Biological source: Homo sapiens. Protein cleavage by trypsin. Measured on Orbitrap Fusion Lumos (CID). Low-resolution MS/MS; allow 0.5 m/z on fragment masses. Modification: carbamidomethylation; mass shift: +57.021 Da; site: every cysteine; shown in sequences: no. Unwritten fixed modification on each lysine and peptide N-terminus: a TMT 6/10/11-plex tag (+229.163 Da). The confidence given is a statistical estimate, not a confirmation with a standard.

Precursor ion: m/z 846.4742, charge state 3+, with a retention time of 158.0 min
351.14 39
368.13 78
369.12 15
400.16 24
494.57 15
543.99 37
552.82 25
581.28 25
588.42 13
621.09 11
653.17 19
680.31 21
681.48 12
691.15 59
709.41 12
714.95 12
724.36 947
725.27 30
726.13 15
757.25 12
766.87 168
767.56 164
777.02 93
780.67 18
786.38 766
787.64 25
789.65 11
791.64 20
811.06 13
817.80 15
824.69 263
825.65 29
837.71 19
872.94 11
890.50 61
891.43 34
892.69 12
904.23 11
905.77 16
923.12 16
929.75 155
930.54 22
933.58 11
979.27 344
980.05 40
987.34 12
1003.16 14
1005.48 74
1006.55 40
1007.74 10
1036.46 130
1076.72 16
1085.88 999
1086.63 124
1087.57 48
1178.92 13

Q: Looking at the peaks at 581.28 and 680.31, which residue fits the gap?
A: Spacing 99.03 -> valine (V), residue mass 99.07.

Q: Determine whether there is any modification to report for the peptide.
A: Modifications to report: none.

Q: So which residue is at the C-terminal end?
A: The residue is tyrosine (Y).

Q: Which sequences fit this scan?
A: EGDLLFTVAKDPIVNVWY, probability 99%

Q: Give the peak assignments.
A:
368.13  y2+
369.12  y2+ isotope
552.82  b8++
581.28  y4+
680.31  y5+
766.87  y11++ or b10++
824.69  b11++
890.50  y7+
891.43  y7+ isotope
929.75  b13++
979.27  b14++
1036.46  b15++
1085.88  b16++
1086.63  b8-H2O+
1087.57  b8-H2O+ isotope

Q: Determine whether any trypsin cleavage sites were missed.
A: The sequence shows 1: after K10.